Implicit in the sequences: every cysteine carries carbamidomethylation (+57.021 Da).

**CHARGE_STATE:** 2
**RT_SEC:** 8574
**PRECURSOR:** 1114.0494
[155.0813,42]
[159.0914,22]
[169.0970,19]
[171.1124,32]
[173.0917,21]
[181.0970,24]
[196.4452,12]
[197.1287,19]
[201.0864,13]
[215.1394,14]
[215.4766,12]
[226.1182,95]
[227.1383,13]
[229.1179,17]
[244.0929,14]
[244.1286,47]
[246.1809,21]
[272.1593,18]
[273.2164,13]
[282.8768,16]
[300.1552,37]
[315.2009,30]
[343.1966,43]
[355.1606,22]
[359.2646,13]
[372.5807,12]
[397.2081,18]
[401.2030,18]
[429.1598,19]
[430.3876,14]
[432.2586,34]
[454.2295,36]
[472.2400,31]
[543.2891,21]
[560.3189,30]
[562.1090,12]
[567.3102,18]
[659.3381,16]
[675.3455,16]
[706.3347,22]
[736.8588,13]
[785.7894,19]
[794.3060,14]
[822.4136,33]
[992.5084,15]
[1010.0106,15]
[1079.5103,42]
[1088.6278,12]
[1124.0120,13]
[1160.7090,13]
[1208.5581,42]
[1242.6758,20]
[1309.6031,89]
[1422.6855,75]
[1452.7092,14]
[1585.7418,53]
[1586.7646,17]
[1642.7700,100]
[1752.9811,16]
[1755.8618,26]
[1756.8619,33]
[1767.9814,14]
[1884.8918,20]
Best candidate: ATAVELGYLTEEQFDQWVK (high)
Elemental formula: C102H151N23O33
Explained intensity: 72%
Source protein: Fumarate hydratase, mitochondrial (FH, A0A671VNF3)
Protein positions: 473-491
Protein's organism: Sparus aurata
Neutral mass: 2226.084 Da
Matched peaks: 155.0813 is b2-H2O, 159.0914 is immonium W, 171.1124 is internal AV, 173.0917 is b2, 197.1287 is internal LT-H2O, 215.1394 is internal LT, 226.1182 is b3-H2O, 229.1179 is internal VE, 244.0929 is internal DQ, 244.1286 is b3, 246.1809 is y2, 272.1593 is internal TAV, 300.1552 is internal AVE, 315.2009 is a4, 343.1966 is b4, 401.2030 is internal TAVE, 432.2586 is y3, 454.2295 is b5-H2O, 472.2400 is b5, 543.2891 is y4-NH3, 560.3189 is y4, 567.3102 is b6-H2O, 675.3455 is y5, 822.4136 is y6, 1079.5103 is y8, 1208.5581 is y9, 1309.6031 is y10, 1422.6855 is y11, 1585.7418 is y12, 1642.7700 is y13, 1755.8618 is y14, 1756.8619 is y14 13C, 1884.8918 is y15

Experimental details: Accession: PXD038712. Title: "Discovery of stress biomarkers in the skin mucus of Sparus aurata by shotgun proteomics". Taxon: Sparus aurata. Proteins were cut into peptides with trypsin. Spectrometer: Q Exactive.